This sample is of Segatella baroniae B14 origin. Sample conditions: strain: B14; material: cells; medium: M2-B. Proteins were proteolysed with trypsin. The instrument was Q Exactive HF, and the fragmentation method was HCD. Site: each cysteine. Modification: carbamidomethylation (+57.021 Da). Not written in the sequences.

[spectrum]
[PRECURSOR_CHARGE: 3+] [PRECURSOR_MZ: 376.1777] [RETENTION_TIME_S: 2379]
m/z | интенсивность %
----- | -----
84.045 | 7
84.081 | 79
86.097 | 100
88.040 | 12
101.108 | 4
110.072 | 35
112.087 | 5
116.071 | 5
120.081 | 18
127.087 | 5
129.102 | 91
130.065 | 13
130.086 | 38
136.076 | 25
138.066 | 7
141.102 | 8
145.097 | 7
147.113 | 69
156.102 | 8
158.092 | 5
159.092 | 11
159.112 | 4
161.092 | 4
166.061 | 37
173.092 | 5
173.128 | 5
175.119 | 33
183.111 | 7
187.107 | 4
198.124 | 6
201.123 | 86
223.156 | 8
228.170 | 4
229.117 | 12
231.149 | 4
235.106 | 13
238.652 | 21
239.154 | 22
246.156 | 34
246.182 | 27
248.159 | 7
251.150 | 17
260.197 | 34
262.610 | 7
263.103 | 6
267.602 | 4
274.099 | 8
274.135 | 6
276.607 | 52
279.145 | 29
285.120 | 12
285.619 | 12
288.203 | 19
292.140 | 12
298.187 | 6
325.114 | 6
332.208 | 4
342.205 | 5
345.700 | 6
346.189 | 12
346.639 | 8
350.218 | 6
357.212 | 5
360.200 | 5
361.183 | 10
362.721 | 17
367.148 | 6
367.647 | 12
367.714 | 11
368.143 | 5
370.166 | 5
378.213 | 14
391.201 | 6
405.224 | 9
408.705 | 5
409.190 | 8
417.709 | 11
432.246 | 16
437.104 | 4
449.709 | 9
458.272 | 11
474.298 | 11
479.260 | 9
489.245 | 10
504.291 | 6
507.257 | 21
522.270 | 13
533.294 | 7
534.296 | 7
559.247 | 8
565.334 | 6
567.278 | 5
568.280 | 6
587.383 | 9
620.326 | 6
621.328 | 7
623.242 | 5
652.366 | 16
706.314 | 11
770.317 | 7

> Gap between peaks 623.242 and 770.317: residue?
For a gap of 147.075, the match is phenylalanine (F), with residue mass 147.068.

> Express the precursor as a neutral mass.
1125.511 Da. Working: subtract the proton mass 1.00728 from the m/z, then multiply by 3.

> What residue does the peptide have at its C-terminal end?
The residue is arginine (R).

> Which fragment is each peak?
[(84.081, "imm K-NH3"), (86.097, "imm L/I"), (88.040, "a1"), (101.108, "imm K"), (112.087, "imm R-NH3"), (120.081, "imm F"), (158.092, "y1-NH3"), (175.119, "y1"), (201.123, "a2"), (229.117, "b2"), (246.156, "y2"), (357.212, "b3"), (361.183, "y3"), (391.201, "int(KFD)"), (417.709, "y7-CH4SO^2+"), (449.709, "y7^2+"), (504.291, "b4"), (559.247, "y5-CH4SO"), (623.242, "y5"), (706.314, "y6-CH4SO"), (770.317, "y6")]

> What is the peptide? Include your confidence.
DIKFDM(ox)DAR - 0.99
Another precursor seems to contribute: GPHLVSTGDIK, charge 3, m/z 375.21; its peaks: y1 147.113, y2 260.197, b3 292.140, b4 405.224, y4 432.246, y5 533.294, y6 620.326